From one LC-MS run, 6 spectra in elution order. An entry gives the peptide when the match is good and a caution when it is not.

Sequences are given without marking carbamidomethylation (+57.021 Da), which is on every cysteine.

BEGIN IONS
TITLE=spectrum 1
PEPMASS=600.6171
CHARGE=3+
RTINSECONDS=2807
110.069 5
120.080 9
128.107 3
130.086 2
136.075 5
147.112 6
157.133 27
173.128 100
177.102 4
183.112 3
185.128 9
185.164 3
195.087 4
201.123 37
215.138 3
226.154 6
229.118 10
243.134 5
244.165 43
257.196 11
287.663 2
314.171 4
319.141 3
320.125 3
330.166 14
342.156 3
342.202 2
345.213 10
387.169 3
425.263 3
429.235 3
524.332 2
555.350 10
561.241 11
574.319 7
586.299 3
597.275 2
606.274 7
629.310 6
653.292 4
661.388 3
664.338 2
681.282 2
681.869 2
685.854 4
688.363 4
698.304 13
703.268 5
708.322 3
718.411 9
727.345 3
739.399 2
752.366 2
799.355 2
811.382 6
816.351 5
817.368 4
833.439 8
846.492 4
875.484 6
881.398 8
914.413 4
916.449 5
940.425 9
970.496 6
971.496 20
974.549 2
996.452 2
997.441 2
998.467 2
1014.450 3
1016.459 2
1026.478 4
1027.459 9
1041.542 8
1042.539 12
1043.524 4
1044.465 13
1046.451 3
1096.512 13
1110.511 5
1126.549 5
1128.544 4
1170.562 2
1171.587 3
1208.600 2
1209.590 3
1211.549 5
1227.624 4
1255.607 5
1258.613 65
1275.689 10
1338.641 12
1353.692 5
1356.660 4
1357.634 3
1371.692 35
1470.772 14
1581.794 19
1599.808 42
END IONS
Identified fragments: a2 = 157.13, y6 = 698.30, y10 = 1096.51, y5 = 561.24, b2 = 185.13, y8 = 940.43, imm(F) = 120.08, y11(2+) = 606.27, y7 = 811.38, y11 = 1211.55, imm(H) = 110.07, imm(Y) = 136.08, b3 = 314.17, y13(2+) = 708.32, y2 = 319.14, y6-17 = 681.28, y15-18(2+) = 799.36, y11-18(2+) = 597.28
Peptide call: AIEAGFDGVEIHGANHY
Match probability: 99%
Competing matches: none in contention
Monoisotopic mass: 1798.8275 Da; Precursor mass error: +1.1 ppm; Explained intensity: 16%; Bond coverage: 10 of 16

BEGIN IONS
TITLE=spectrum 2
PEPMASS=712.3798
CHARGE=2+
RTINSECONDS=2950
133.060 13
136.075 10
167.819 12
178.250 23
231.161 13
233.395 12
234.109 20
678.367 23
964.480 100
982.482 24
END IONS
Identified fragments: b9 = 964.48, b6 = 678.37, y2 = 234.11, y1 = 133.06
Peptide call: VNHVDITGQILTN
Match probability: 80%
Competing matches: anything else [20%]

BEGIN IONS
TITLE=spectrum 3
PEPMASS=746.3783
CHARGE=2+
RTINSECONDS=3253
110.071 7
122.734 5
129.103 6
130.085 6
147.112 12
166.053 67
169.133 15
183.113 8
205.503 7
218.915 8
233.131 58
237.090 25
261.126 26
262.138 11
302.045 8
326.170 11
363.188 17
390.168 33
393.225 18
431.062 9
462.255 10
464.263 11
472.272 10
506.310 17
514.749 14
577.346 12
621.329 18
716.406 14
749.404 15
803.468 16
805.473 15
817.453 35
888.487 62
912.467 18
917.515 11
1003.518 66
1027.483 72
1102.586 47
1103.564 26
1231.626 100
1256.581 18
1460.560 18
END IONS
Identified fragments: y11 = 1231.63, y9 = 1003.52, y8 = 888.49, a2 = 233.13, y10 = 1102.59, y7 = 817.45, b3 = 390.17, b2 = 261.13, y6 = 716.41, b3-64 = 326.17
Peptide call: M[+15.9949]IEVDATNLVNTR
Match probability: 99%
Competing matches: none in contention
Monoisotopic mass: 1490.7399 Da; Precursor mass error: +1.4 ppm; Explained intensity: 46%; Bond coverage: 6 of 12

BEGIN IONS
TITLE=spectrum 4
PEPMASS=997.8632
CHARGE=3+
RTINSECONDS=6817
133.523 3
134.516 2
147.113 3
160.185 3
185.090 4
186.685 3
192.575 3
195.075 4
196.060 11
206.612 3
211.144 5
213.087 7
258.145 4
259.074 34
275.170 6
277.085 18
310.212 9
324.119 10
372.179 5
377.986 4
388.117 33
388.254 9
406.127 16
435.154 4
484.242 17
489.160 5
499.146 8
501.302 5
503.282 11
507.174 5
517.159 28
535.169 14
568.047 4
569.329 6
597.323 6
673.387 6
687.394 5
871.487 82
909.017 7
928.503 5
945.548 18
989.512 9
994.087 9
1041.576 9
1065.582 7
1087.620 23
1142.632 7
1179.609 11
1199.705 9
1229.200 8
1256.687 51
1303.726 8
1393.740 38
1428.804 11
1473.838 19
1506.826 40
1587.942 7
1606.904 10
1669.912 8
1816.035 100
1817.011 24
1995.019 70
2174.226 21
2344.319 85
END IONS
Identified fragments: y17 = 1816.04, y23 = 2344.32, y7 = 871.49, y12 = 1256.69, y14 = 1506.83, y13 = 1393.74, b2-18 = 259.07, b3-18 = 388.12, b4-18 = 517.16, y21(2+) = 1087.62, y21 = 2174.23, b2 = 277.09, internal-PTK[+42.0106]D = 484.24, b3 = 406.13, b4 = 535.17, y4 = 503.28, internal-PLV = 310.21, y3 = 388.25, y24(2+) = 1229.20, y10 = 1142.63, b2-64 = 213.09, y5 = 673.39, internal-PTK[+42.0106]DI = 597.32, y2 = 275.17, internal-LP = 211.14, internal-EEI = 372.18, a4 = 507.17, y2-17 = 258.15, y1 = 147.11
Peptide call: EM[+15.9949]EEIGLSTGLPLVLHGGTGIPTK[+42.0106]DIQK
Match probability: 90%
Competing matches: none in contention
Monoisotopic mass: 2990.5634 Da; Precursor mass error: +1.4 ppm; Explained intensity: 68%; Bond coverage: 16 of 27

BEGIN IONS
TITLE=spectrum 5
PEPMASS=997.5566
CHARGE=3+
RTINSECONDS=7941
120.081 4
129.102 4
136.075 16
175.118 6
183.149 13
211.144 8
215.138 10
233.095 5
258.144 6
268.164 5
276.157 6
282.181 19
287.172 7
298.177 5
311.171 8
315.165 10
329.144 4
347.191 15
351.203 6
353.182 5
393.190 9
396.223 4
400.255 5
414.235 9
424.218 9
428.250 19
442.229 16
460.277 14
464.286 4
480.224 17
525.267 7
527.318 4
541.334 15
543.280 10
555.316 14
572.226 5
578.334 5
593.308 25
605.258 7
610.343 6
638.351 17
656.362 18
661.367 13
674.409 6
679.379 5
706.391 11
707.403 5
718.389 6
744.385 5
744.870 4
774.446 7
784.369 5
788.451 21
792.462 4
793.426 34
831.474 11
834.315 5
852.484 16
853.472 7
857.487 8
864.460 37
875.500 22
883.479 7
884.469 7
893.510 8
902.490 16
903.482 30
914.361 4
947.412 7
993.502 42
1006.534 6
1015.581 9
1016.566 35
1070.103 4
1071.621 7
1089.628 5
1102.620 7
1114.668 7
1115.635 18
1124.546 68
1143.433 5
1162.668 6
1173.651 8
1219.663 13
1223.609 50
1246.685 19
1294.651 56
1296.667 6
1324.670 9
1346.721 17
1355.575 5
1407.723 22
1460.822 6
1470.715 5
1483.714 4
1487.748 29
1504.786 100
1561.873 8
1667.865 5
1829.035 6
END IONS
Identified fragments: y9 = 1016.57, y8 = 903.48, y7 = 788.45, y11 = 1246.69, b7 = 656.36, y10 = 1115.64, b7-18 = 638.35, b5 = 442.23, b9 = 852.48, y3 = 347.19, y4 = 460.28, b6 = 555.32, b14 = 1219.66, a2 = 215.14, a5 = 414.24, b5-18 = 424.22, internal-VPGG = 311.17, y14 = 1561.87, y6 = 674.41, y2-18 = 258.14, y17 = 1829.04, y2 = 276.16, y13 = 1460.82, internal-PVPG = 351.20, b13 = 1162.67, b4-18 = 353.18, internal-TPV = 298.18, internal-GPL = 268.16, y1-18 = 129.10, y21(2+) = 1070.10, a6 = 527.32
Peptide call: EIAGAITPVPGGVGPLTITMVLN[+0.9840]NTLLAEK
Match probability: 95%
Competing matches: none in contention
Monoisotopic mass: 2989.6410 Da; Precursor mass error: +2.3 ppm; Explained intensity: 28%; Bond coverage: 17 of 29

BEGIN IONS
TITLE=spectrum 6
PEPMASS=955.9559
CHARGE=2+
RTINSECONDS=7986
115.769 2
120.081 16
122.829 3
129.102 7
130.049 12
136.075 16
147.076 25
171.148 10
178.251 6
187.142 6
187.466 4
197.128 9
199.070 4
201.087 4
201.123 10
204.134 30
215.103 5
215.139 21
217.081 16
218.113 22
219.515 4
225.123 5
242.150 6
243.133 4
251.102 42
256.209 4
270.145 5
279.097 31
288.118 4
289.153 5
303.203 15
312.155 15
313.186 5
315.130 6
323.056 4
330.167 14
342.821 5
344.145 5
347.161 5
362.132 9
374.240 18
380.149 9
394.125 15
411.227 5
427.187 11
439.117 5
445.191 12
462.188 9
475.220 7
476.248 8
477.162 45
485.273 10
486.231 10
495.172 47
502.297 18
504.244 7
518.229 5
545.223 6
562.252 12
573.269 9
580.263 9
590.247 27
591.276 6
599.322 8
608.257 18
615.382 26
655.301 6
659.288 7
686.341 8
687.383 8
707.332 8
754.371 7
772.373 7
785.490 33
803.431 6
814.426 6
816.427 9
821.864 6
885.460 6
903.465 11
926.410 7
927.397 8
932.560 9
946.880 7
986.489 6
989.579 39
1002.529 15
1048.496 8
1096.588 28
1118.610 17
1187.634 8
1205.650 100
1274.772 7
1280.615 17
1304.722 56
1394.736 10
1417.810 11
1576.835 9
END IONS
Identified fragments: y1 = 147.08, y2 = 218.11, a2 = 215.14, imm(F) = 120.08, b3-18 = 312.16, b3 = 330.17, b4 = 445.19, y1-17 = 130.05, b4-18 = 427.19, b9 = 1048.50, b7 = 772.37, b7-18 = 754.37, b6-18 = 655.30, y3 = 289.15, b2-18 = 225.12, b2 = 243.13, y2-17 = 201.09
Peptide call: ELSDIDVFELNEAFAAQ
Match probability: 99%
Competing matches: none in contention
Monoisotopic mass: 1909.8945 Da; Precursor mass error: +1.4 ppm; Explained intensity: 15%; Bond coverage: 8 of 16

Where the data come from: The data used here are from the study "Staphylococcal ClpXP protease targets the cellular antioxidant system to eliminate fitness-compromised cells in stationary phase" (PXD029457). The origin of the sample is Staphylococcus aureus. The peptides come from proteins digested with trypsin. For these measurements the instrument was Orbitrap Fusion Lumos.